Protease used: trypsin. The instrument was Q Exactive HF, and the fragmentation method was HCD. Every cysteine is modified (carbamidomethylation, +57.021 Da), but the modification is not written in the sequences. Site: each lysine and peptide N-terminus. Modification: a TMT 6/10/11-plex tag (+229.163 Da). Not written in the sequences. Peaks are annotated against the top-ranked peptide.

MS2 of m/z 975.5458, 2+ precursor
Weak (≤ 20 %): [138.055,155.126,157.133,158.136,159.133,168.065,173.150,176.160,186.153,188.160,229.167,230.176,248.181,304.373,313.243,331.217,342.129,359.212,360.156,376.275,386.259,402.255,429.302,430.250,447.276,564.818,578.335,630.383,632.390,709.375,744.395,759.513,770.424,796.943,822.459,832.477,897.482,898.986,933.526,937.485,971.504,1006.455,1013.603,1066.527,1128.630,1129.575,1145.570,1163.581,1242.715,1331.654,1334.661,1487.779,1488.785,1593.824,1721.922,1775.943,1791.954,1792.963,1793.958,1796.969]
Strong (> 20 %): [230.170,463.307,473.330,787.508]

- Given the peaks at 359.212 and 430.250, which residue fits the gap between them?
  gap=71.038; residue=alanine (A); residue mass=71.037

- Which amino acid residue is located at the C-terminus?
  Lysine, written K.

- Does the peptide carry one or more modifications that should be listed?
  Nope.

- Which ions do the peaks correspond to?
  y1 at 376.275; y2 at 463.307; y3 at 578.335; y4 at 709.375; y5 at 822.459; y6 at 937.485; y7 at 1066.527; y8 at 1163.581; b1 at 359.212; b2 at 430.250; b3 at 787.508; b5 at 1013.603; b6 at 1128.630; b6^2+ at 564.818; b9 at 1487.779; b9^2+ at 744.395; y8-H2O at 1145.570; a1 at 331.217; a2 at 402.255; a3 at 759.513; int(PED) at 342.129; int(DLM) at 360.156; int(AK) at 429.302; tag ion at 230.170; b9 13C at 1488.785

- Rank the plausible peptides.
  EAKPEDLMDSK
Match confidence: 0.99
Other contenders: none close

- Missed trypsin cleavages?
  No missed cleavages.